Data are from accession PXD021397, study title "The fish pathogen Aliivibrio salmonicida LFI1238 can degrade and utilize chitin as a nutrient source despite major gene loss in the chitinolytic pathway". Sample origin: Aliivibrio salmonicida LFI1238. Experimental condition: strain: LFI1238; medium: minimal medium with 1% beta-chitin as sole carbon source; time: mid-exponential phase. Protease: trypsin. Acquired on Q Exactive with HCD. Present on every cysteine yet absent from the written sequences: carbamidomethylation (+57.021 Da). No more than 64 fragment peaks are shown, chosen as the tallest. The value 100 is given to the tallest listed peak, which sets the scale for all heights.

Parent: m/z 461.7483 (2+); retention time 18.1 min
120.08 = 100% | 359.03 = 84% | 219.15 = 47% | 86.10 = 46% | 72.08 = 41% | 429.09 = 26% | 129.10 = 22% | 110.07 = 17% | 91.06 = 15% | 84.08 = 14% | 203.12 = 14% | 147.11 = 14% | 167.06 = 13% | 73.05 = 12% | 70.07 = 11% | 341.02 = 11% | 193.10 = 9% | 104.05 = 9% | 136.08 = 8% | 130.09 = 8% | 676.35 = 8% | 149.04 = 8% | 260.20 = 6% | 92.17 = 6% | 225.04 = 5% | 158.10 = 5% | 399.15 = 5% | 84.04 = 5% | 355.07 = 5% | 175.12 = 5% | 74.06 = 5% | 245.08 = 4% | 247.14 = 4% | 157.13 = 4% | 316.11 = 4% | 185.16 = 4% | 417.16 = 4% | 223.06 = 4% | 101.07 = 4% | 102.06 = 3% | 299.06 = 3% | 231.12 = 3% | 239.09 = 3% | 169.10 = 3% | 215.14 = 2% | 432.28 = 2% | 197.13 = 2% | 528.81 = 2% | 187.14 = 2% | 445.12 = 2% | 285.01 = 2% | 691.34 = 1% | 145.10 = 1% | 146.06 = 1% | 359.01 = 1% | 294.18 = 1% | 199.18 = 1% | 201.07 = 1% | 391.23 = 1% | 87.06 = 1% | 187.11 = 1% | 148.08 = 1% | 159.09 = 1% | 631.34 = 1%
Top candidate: FVDEATIK (strong)
PTMs: none; Chemical formula: C42H67N9O14; Error: +1.4 ppm; Bond coverage: 4 of 7; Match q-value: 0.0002; From protein: GTPase Obg (obg, B6EL43); Taxon: Aliivibrio salmonicida; Neutral mass: 921.482 Da
Labelled peaks:
imm. V 72.08
imm. T 74.06
imm. E-H2O 84.04
imm. K-NH3 84.08
imm. L/I 86.10
imm. E 102.06
imm. F 120.08
y1-H2O 129.10
y1-NH3 130.09
y1 147.11
int(TI-CO) 187.14
int(TI-H2O) 197.13
int(TI) 215.14
a2 219.15
int(DE) 245.08
b2 247.14
y2 260.20
int(DEA) 316.11
int(DEAT) 417.16
y4 432.28
y6 676.35